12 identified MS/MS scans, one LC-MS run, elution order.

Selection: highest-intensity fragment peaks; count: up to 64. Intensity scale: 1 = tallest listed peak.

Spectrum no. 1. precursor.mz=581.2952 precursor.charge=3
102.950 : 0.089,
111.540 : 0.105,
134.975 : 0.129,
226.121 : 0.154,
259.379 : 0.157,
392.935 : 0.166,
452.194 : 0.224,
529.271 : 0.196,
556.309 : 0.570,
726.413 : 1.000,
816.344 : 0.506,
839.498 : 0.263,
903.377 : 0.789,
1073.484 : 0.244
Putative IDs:
1. KAGAEVIGISGDDSASHK - 0.90
PTMs: none | Intensity explained: 83% | Backbone bonds with an ion: 6 of 17 | Residues the ladder does not order: K1-V6, G11-D13, S14-K18
Fragment assignments: 529.27 -> y5 | 816.34 -> y8 | 903.38 -> y9 | 452.19 -> y9^2 | 1073.48 -> y11 | 556.31 -> b6 | 726.41 -> b8 | 839.50 -> b9

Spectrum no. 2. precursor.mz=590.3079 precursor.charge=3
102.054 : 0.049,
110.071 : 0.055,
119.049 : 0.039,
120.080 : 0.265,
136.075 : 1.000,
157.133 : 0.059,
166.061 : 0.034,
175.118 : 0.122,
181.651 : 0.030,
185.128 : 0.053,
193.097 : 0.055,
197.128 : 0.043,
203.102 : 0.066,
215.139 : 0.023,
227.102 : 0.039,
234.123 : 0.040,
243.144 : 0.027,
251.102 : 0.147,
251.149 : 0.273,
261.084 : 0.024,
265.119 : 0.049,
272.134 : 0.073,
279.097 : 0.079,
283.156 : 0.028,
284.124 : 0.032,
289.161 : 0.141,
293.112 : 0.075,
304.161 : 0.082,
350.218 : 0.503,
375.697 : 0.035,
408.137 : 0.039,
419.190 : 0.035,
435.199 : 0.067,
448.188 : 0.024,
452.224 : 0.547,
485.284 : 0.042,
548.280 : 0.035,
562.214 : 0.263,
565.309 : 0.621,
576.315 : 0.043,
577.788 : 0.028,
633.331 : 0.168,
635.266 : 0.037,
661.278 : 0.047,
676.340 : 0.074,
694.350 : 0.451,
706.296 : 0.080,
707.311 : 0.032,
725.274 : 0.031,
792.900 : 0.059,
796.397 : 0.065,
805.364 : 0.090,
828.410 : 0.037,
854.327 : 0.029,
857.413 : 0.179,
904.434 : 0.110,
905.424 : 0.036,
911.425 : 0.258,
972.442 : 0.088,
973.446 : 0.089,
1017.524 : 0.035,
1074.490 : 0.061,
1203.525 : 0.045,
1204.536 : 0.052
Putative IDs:
1. LATTLDHIVVATDDER - 0.90
PTMs: none | Intensity explained: 13% | Backbone bonds with an ion: 11 of 15 | Residues the ladder does not order: T3-D6, T12-D13
Fragment assignments: 175.12 -> y1 | 304.16 -> y2 | 419.19 -> y3 | 635.27 -> y5 | 706.30 -> y6 | 805.36 -> y7 | 904.43 -> y8 | 1017.52 -> y9 | 577.79 -> y10^2 | 792.90 -> y14^2 | 828.41 -> y15^2 | 185.13 -> b2 | 157.13 -> a2 | 102.05 -> imm(E) | 110.07 -> imm(H)
Apparently also in the isolation window: IHVPEGYDYELYNR [z=3] - 251.15 -> b2 | 289.16 -> y2 | 350.22 -> b3 | 452.22 -> y3 | 565.31 -> y4 | 576.32 -> b5 | 633.33 -> b6 | 694.35 -> y5 | 796.40 -> b7 | 857.41 -> y6 | 911.43 -> b8 | 972.44 -> y7 | 1074.49 -> b9 | 1203.53 -> b10

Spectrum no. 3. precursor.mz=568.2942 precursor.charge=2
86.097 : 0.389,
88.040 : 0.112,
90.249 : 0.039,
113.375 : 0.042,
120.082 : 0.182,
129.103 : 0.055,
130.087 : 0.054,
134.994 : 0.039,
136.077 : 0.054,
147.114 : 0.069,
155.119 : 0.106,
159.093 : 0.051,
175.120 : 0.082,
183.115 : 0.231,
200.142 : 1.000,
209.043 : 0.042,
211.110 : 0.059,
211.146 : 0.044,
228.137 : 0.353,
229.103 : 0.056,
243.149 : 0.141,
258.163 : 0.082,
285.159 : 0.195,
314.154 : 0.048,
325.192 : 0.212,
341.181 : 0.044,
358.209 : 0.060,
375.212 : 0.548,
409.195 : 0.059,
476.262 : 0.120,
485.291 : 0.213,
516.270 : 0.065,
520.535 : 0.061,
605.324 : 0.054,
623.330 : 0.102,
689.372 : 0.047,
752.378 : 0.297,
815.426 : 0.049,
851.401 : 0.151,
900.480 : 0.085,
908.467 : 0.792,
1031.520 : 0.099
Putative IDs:
1. NLGVEFTPMK - 0.99
PTMs: none | Intensity explained: 66% | Backbone bonds with an ion: 7 of 9 | Residues the ladder does not order: N1-L2, P8-M9
Fragment assignments: 147.11 -> y1 | 375.21 -> y3 | 476.26 -> y4 | 623.33 -> y5 | 752.38 -> y6 | 908.47 -> y8 | 228.14 -> b2 | 285.16 -> b3 | 129.10 -> y1-H2O | 130.09 -> y1-NH3 | 605.32 -> y5-H2O | 211.11 -> b2-NH3 | 200.14 -> a2 | 229.10 -> int PM | 86.10 -> imm(L/I) | 120.08 -> imm(F)

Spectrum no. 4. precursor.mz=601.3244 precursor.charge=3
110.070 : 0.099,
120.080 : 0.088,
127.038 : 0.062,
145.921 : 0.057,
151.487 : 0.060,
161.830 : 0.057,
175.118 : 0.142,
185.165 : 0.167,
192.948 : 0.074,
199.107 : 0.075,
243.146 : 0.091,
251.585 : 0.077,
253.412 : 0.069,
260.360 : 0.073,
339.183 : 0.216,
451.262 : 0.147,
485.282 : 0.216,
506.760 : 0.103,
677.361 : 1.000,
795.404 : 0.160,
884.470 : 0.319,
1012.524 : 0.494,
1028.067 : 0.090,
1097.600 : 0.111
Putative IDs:
1. VLTRPMADQLPEIYR - 0.90
PTMs: none | Intensity explained: 68% | Backbone bonds with an ion: 6 of 14 | Residues the ladder does not order: V1-L2, T3-D8, P11-E12, I13-Y14
Fragment assignments: 175.12 -> y1 | 451.26 -> y3 | 677.36 -> y5 | 339.18 -> y5^2 | 795.40 -> y13^2 | 884.47 -> b8 | 1012.52 -> b9 | 506.76 -> b9^2 | 185.17 -> a2

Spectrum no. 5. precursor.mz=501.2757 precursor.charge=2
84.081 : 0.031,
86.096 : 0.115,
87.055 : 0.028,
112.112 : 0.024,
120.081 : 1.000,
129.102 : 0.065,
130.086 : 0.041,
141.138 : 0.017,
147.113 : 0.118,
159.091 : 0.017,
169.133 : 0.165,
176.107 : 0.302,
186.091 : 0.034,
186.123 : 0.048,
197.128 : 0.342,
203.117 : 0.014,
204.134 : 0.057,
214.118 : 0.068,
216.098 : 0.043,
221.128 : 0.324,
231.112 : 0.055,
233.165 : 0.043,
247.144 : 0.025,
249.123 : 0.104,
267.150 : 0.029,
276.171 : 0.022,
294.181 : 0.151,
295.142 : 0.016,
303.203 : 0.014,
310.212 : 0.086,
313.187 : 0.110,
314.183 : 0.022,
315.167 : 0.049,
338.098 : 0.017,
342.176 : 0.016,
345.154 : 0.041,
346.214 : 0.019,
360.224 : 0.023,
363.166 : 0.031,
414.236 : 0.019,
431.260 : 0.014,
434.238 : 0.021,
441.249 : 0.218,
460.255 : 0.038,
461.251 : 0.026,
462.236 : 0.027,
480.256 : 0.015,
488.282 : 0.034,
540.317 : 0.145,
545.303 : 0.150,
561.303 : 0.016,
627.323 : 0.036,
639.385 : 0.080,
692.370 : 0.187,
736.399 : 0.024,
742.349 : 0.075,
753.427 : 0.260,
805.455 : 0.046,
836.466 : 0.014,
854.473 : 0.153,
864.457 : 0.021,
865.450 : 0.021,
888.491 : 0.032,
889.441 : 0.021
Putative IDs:
1. FTNVVFFK - 0.99
PTMs: none | Intensity explained: 63% | Backbone bonds with an ion: 7 of 7 | Residues the ladder does not order: none
Fragment assignments: 147.11 -> y1 | 294.18 -> y2 | 441.25 -> y3 | 540.32 -> y4 | 639.39 -> y5 | 753.43 -> y6 | 854.47 -> y7 | 249.12 -> b2 | 363.17 -> b3 | 462.24 -> b4 | 561.30 -> b5 | 129.10 -> y1-H2O | 130.09 -> y1-NH3 | 276.17 -> y2-H2O | 736.40 -> y6-NH3 | 836.47 -> y7-H2O | 231.11 -> b2-H2O | 345.15 -> b3-H2O | 221.13 -> a2 | 434.24 -> a4 | 186.12 -> int NV-CO | 214.12 -> int NV | 216.10 -> int TN | 247.14 -> int VF | 267.15 -> int FF-CO | 295.14 -> int FF | 313.19 -> int NVV | 315.17 -> int TNV | 346.21 -> int VVF | 414.24 -> int TNVV | 460.26 -> int NVVF | 84.08 -> imm(K-NH3) | 87.06 -> imm(N) | 120.08 -> imm(F)

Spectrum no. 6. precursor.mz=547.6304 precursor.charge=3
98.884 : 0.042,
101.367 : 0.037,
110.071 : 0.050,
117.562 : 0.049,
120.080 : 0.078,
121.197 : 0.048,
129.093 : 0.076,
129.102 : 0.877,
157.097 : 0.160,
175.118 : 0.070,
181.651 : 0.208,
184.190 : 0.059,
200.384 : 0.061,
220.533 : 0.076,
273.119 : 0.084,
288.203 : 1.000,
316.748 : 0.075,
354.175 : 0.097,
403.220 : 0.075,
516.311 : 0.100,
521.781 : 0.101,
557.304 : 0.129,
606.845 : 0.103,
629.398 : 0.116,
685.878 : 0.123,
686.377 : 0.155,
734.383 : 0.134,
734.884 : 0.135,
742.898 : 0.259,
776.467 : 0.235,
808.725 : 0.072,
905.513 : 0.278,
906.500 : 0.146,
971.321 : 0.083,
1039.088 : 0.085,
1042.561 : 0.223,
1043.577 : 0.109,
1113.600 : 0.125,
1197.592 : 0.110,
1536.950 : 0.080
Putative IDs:
1. GVNGTVAHEFIIDLR - 0.99
PTMs: none | Intensity explained: 74% | Backbone bonds with an ion: 11 of 14 | Residues the ladder does not order: G1-V2, G4-T5, I12-D13
Fragment assignments: 175.12 -> y1 | 288.20 -> y2 | 516.31 -> y4 | 629.40 -> y5 | 776.47 -> y6 | 905.51 -> y7 | 1042.56 -> y8 | 521.78 -> y8^2 | 1113.60 -> y9 | 557.30 -> y9^2 | 606.85 -> y10^2 | 685.88 -> y12^2 | 742.90 -> y13^2 | 157.10 -> b2 | 734.38 -> y13-NH3^2 | 129.10 -> a2 | 273.12 -> int NGT | 110.07 -> imm(H) | 120.08 -> imm(F) | 686.38 -> y12^2 13C | 734.88 -> y13-NH3^2 13C

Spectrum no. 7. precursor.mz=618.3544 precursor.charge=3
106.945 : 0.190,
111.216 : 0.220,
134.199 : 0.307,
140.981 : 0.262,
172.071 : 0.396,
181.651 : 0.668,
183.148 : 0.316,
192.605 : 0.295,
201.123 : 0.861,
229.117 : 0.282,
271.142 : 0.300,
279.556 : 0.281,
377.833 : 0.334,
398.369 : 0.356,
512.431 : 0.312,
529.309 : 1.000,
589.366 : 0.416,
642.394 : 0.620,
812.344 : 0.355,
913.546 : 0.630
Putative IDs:
1. GNVVSTPTIAGTILPGVTR - 0.90
PTMs: none | Intensity explained: 35% | Backbone bonds with an ion: 5 of 18 | Residues the ladder does not order: G1-N2, V4-A10, G11-I13, P15-R19
Fragment assignments: 529.31 -> y5 | 642.39 -> y6 | 913.55 -> y9 | 172.07 -> b2 | 271.14 -> b3

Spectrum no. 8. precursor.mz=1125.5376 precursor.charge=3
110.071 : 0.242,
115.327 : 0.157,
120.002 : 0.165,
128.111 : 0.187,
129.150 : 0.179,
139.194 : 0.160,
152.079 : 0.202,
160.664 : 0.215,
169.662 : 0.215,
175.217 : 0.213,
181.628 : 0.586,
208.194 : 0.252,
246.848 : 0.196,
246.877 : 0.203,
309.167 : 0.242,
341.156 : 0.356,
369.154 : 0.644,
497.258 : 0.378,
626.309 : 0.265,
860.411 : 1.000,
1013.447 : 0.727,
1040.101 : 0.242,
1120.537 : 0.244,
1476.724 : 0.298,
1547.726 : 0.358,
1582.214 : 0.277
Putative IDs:
1. SSGHPSQNFAPYIEQLAAGNFGQLPHEGHQR - 0.90
PTMs: none | Intensity explained: 52% | Backbone bonds with an ion: 8 of 30 | Residues the ladder does not order: S1-H4, P5-Q7, N8-A10, P11-A17, G19-L24, P25-H26, G28-R31
Fragment assignments: 497.26 -> y4 | 626.31 -> y5 | 860.41 -> y7 | 1476.72 -> y13 | 1547.73 -> y14 | 369.15 -> b4 | 341.16 -> b7^2 | 1013.45 -> b10 | 110.07 -> imm(H)

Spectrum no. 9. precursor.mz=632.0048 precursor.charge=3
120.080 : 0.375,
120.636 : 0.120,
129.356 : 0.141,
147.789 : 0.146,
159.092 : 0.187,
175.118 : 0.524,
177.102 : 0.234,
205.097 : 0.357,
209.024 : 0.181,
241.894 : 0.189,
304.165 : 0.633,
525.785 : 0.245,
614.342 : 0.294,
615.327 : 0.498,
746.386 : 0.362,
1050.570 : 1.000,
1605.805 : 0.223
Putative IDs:
1. GFVVPSWAPQAEILSHR - 0.90
PTMs: none | Intensity explained: 69% | Backbone bonds with an ion: 5 of 16 | Residues the ladder does not order: G1-F2, P5-A8, P9-H16
Fragment assignments: 175.12 -> y1 | 1050.57 -> y9 | 525.79 -> y9^2 | 746.39 -> y13^2 | 205.10 -> b2 | 304.17 -> b3 | 177.10 -> a2 | 120.08 -> imm(F) | 159.09 -> imm(W)

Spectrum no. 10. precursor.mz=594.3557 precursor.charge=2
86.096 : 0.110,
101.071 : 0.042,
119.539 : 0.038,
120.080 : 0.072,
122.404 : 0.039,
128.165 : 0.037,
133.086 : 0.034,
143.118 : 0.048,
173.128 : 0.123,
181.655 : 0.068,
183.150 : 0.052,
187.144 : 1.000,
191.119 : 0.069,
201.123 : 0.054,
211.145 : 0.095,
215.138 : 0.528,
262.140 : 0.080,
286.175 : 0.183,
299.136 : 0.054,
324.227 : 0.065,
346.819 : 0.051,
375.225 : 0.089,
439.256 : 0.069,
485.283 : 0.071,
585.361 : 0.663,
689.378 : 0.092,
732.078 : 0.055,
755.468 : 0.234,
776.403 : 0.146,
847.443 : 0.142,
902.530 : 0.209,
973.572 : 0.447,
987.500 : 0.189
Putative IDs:
1. TLAFGIPIIDK - 0.99
PTMs: none | Intensity explained: 74% | Backbone bonds with an ion: 6 of 10 | Residues the ladder does not order: T1-L2, G5-I6, P7-I8, D10-K11
Fragment assignments: 262.14 -> y2 | 375.23 -> y3 | 585.36 -> y5 | 755.47 -> y7 | 902.53 -> y8 | 973.57 -> y9 | 215.14 -> b2 | 286.18 -> b3 | 187.14 -> a2 | 183.15 -> int IP-CO | 211.15 -> int IP | 324.23 -> int IPI | 439.26 -> int PIID | 86.10 -> imm(L/I) | 120.08 -> imm(F)

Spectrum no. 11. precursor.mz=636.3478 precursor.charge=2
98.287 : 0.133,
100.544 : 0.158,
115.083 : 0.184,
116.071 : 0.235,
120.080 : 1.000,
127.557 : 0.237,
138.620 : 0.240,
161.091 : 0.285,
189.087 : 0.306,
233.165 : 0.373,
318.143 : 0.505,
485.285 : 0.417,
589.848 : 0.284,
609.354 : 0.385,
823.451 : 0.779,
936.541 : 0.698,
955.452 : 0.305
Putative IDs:
1. STFLDVYSVLK - 0.90
PTMs: none | Intensity explained: 61% | Backbone bonds with an ion: 4 of 10 | Residues the ladder does not order: S1-T2, D5-V6, Y7-K11
Fragment assignments: 609.35 -> y5 | 823.45 -> y7 | 936.54 -> y8 | 189.09 -> b2 | 318.14 -> b3-H2O | 161.09 -> a2 | 120.08 -> imm(F)

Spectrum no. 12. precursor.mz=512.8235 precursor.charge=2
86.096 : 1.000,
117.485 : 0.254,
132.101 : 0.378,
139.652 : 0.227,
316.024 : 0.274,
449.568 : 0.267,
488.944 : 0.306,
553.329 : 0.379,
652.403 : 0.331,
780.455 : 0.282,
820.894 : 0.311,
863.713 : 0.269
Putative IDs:
1. IPSIAAVQLI - 0.90
PTMs: none | Intensity explained: 55% | Backbone bonds with an ion: 4 of 9 | Residues the ladder does not order: I1-A6
Fragment assignments: 132.10 -> y1 | 553.33 -> b6 | 652.40 -> b7 | 780.46 -> b8 | 86.10 -> imm(L/I)

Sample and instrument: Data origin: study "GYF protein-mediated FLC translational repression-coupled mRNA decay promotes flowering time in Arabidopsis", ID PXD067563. The sample analysed here came from Arabidopsis thaliana. Seedling protein extract pulled down with GFP-Trap agarose, on-bead trypsin digestion, C18 ZipTip desalting, LC-MS/MS on Orbitrap Eclipse. Conditions of this sample: material: seedlings; time: 1 week old; genotype: gyf-1 complemented with pGYF1-GYF1-GFP; treatment: GFP-Trap pull-down; extract: GFP-Trap immunoprecipitate, on-bead digest. Peptides were generated by digestion with trypsin. Measured on Orbitrap Eclipse (HCD).